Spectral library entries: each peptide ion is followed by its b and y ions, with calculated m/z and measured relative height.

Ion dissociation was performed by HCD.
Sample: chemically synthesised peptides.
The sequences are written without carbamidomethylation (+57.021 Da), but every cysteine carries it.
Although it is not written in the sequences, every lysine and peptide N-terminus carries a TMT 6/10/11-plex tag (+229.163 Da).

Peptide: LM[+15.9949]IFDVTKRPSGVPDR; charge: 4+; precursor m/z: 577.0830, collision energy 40
175.119 100 y1
194.103 1 y3++
290.146 1 y2
343.254 21 b1
364.190 3 y7++
387.199 10 y3
414.249 8 y9+++
442.241 3 y8++
447.932 1 y10+++
480.954 75 y11+++
486.267 1 y4
490.290 10 b2
519.297 2 y12+++
543.289 6 y5
568.319 4 y13+++
603.374 6 b3
606.014 4 y14+++
607.355 1 b12+++
620.870 1 y9++
630.321 6 y6
671.394 7 y10++
711.071 2 b15+++
711.925 2 b8++
720.928 4 y11++
727.373 29 y7
750.442 2 b4
778.441 4 y12++
851.976 5 y13++
865.469 6 b5
908.518 2 y14++
964.538 5 b6

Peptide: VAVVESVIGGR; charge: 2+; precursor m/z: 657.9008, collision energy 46
175.119 59 y1
232.140 11 y2
289.162 23 y3
329.239 82 b1
400.276 100 b2
402.246 21 y4
458.267 3 y9++
499.344 99 b3
501.314 12 y5
588.346 46 y6
598.413 55 b4
717.389 12 y7
727.455 54 b5
814.487 38 b6
816.457 14 y8
913.556 3 b7
915.526 10 y9
986.563 25 y10

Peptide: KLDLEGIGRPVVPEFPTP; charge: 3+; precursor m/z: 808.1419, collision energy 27
116.071 24 y1
217.118 3 y2
314.171 32 y3
408.273 16 b3++
461.239 7 y4
464.815 3 b4++
529.337 4 b5++
614.389 4 b7++
687.335 9 y6
720.951 3 b9++
815.539 1 b3
819.011 3 b11++
868.545 35 b12++
981.593 26 b14++
1055.127 100 b15++
1154.177 27 b17++

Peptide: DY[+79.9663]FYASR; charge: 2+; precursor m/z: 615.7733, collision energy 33
175.119 100 y1
262.151 30 y2
333.188 15 y3
345.197 20 b1
496.251 5 y4
588.227 9 b2
643.320 5 y5
735.295 20 b3
886.349 12 y6
898.359 26 b4
969.396 25 b5

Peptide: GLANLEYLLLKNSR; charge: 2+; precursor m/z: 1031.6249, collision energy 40
175.119 44 y1
262.151 16 y2
287.192 100 b1
400.276 85 b2
471.313 54 b3
585.356 87 b4
698.440 44 b5
827.482 70 b6
846.536 21 y5
990.546 34 b7
1072.704 17 y7
1103.630 46 b8
1216.714 34 b9
1235.767 38 y8
1364.810 21 y9
1662.974 20 y12

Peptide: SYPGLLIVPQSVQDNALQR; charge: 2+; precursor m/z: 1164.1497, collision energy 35
175.119 10 y1
303.178 2 y2
317.202 40 b1
416.262 2 y3
480.266 54 b2
487.299 5 y4
577.318 2 b3
601.342 46 y5
634.340 15 b4
716.369 4 y6
747.424 33 b5
844.427 4 y7
860.508 45 b6
924.521 1 y17++
943.496 3 y8
973.592 48 b7
1030.528 6 y9
1072.660 40 b8
1158.586 3 y10
1255.639 100 y11
1297.772 1 b10
1354.707 30 y12
1467.791 20 y13
1580.875 14 y14
1693.960 2 y15
1726.958 3 b14
1750.981 5 y16
1848.034 31 y17